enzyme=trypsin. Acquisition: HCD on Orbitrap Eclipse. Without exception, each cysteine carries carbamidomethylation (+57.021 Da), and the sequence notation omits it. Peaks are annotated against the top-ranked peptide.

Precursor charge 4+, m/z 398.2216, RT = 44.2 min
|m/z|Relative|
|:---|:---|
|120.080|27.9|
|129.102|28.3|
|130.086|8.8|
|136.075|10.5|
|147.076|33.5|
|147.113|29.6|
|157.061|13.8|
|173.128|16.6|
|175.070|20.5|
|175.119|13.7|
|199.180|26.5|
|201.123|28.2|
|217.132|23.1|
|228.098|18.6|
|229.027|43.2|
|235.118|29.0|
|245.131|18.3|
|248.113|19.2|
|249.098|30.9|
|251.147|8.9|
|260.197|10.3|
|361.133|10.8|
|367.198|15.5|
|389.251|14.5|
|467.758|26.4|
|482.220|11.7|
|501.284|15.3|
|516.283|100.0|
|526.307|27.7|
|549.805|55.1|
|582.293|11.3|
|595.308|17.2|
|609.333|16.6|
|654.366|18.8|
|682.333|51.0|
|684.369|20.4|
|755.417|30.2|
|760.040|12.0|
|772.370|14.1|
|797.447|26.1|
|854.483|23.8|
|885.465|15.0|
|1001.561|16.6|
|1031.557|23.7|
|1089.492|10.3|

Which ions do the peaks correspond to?
- y1, 147.113
- y2, 260.197
- y6, 684.369
- y7, 797.447
- y8++, 467.758
- y9, 1031.557
- y9++, 516.283
- b2, 201.123
- y1-H2O, 129.102
- y1-NH3, 130.086
- a2, 173.128

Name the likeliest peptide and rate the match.
LSSSAIPHLHSEALK, 99%

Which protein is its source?
Vacuolar protein sorting-associated protein 8 homolog (VPS8, Q8N3P4), residues 1156 to 1170.

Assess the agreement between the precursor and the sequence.
Referenced to the computed m/z of 398.2216, the error is 0.0 ppm.